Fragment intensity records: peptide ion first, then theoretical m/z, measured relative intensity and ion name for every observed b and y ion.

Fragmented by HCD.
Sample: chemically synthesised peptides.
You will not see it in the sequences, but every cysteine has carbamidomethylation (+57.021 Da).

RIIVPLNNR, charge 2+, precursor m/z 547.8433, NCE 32
175.119 606 y1
270.192 72 b2
289.162 70 y2
290.202 67 b5++
383.277 164 b3
482.345 999 b4
516.289 63 y4
613.342 923 y5
692.482 370 b6
712.410 445 y6
806.525 325 b7
825.494 769 y7
920.568 265 b8
938.578 916 y8

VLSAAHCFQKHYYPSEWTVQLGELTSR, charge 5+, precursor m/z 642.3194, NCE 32
175.119 124 y1
213.160 199 b2
238.645 16 y4++
262.151 95 y2
300.192 17 b3
303.166 8 y5++
331.677 10 y6++
363.199 279 y3
388.219 21 y7++
442.266 14 b5
452.248 14 y8++
476.283 319 y4
501.783 16 y9++
579.325 44 b6
597.287 14 b15+++
605.325 199 y5
640.302 46 b16+++
645.346 39 y11++
662.347 999 y6
702.328 31 b17+++
721.854 36 b12++
736.011 39 b18+++
739.356 29 b7
775.431 445 y7
803.385 98 b13++
895.428 36 b15++
903.489 269 y8
946.454 23 y23+++
959.949 182 b16++
1002.558 40 y9
1052.989 57 b17++
1103.512 69 b18++
1153.047 31 b19++
1605.763 16 b13

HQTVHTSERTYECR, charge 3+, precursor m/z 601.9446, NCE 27
266.125 240 b2
335.150 143 y2
442.706 40 y6++
601.267 889 y9++
669.796 147 y10++
719.331 167 y11++
735.342 157 b12++
769.854 999 y12++
833.884 854 y13++

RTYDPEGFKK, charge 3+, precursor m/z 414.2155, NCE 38
147.113 92 y1
211.642 6 y3++
258.156 155 b2
268.627 3 b4++
275.208 127 y2
353.200 32 y6++
421.219 306 b3
422.276 28 y3
479.298 169 y4
536.246 999 b4
608.340 84 y5
633.299 60 b5
705.393 37 y6
762.342 4 b6
819.363 7 b7

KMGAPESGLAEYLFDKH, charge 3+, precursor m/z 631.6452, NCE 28
156.077 999 y1
260.143 107 b2
273.637 30 y4++
284.172 389 y2
307.652 25 b6++
317.164 12 b3
330.179 155 y5++
351.168 23 b7++
379.679 88 b8++
388.201 432 b4
399.199 265 y3
411.711 395 y6++
436.221 175 b9++
471.739 175 b10++
476.232 139 y7++
485.254 45 b5
511.751 389 y8++
536.261 198 b11++
546.267 767 y4
568.293 67 y9++
596.803 53 y10++
614.297 150 b6
617.792 89 b12++
640.320 105 y11++
659.351 647 y5
674.334 34 b13++
701.329 73 b7
704.841 21 y12++
753.367 916 y13++
758.350 825 b8
788.886 76 y14++
805.382 32 b15++
817.396 414 y15++
822.414 585 y6
869.429 32 b16++
871.434 574 b9
882.917 347 y16++
942.471 354 b10
951.457 406 y7
1022.494 403 y8
1071.514 464 b11
1135.578 34 y9
1192.600 53 y10
1234.577 154 b12
1279.632 67 y11
1347.661 41 b13
1408.674 21 y12
1505.727 18 y13
1609.757 25 b15

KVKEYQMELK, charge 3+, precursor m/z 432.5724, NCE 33
147.113 999 y1
228.171 175 b2
260.197 652 y2
324.689 90 b5++
389.239 152 y3
406.205 33 y6++
520.280 556 y4
534.773 155 y8++
584.308 55 y9++
648.339 192 y5
811.402 157 y6
940.444 272 y7

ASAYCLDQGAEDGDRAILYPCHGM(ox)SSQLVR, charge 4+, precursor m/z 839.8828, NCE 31
159.076 180 b2
175.119 388 y1
230.114 127 b3
393.177 207 b4
515.759 470 y9++
602.362 153 y5
644.300 999 y11++
689.394 178 y6
692.675 144 y18+++
725.832 314 y12++
782.374 77 y13++
797.711 107 y21+++
816.718 410 y22+++
859.404 361 y23+++
893.451 432 y8
897.747 638 y24+++
935.441 426 y25+++
952.485 108 y16++
988.785 281 y26+++
1030.510 301 y9
1038.509 292 y18++
1043.139 161 y27+++
1096.023 118 y19++
1160.544 122 y20++
1224.573 526 y22++
1287.593 442 y11
1288.603 327 y23++
1346.116 106 y24++